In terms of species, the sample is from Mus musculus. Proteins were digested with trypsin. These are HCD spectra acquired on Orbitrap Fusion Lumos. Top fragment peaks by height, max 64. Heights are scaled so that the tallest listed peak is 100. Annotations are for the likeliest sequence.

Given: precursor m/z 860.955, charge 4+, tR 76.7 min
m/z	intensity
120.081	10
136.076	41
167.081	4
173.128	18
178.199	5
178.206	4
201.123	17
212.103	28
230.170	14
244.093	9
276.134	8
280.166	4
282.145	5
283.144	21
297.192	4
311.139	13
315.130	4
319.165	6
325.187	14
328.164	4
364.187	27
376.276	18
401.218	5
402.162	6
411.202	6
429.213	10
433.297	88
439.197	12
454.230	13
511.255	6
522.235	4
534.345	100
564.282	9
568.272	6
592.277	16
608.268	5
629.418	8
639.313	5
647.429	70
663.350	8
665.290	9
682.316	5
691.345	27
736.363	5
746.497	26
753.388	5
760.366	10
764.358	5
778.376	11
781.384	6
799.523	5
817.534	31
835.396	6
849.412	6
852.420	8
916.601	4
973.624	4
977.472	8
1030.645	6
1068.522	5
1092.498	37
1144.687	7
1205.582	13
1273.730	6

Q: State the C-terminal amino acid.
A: Residue: lysine (K).

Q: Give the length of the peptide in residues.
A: 30 amino acid residues.

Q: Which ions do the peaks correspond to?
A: 376.276 -> y1+ +K[TMT6plex], 433.297 -> y2+ +G, 534.345 -> y3+ +T, 647.429 -> y4+ +L, 746.497 -> y5+ +V, 817.534 -> y6+ +A, 916.601 -> y7+ +V, 973.624 -> y8+ +G, 1030.645 -> y9+ +G, 1144.687 -> y10+ +N, 1273.730 -> y11+ +E, 201.123 -> b2+ +SI, 364.187 -> b3+ +Y, 511.255 -> b4+ +F, 639.313 -> b5+ +Q, 736.363 -> b6+ +P, 629.418 -> y4-H2O+, 799.523 -> y6-H2O+, 173.128 -> a2+, 212.103 -> PN internal, 244.093 -> QD internal, 276.134 -> FQ internal, 282.145 -> PPS internal, 283.144 -> YF-CO internal, 311.139 -> YF internal, 315.130 -> AQD internal, 325.187 -> LPN internal, 402.162 -> SAQD internal, 429.213 -> PPSF internal, 439.197 -> YFQ internal, 454.230 -> QDLP internal, 568.272 -> PNIEN internal, 592.277 -> PPSFY internal, 691.345 -> PPSFYV internal, 120.081 -> imm. F, 136.076 -> imm. Y, 230.170 -> intact tag

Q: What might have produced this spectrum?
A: SIYFQPPSFYVSAQDLPNIENGGVAVLTGK[TMT6plex], probability 99%

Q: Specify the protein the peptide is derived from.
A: Apoptosis-inducing factor 1, mitochondrial (Aifm1, Q9Z0X1), residues 201 to 230.

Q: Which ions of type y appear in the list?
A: y1, y2, y3, y4, y5, y6, y7, y8, y9, y10 and y11.

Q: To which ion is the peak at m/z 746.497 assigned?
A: The ion at m/z 746.497 is y5+, corresponding to the last 5 residues (VLTGK), charge 1+.

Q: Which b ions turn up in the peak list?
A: b2, b3, b4, b5 and b6.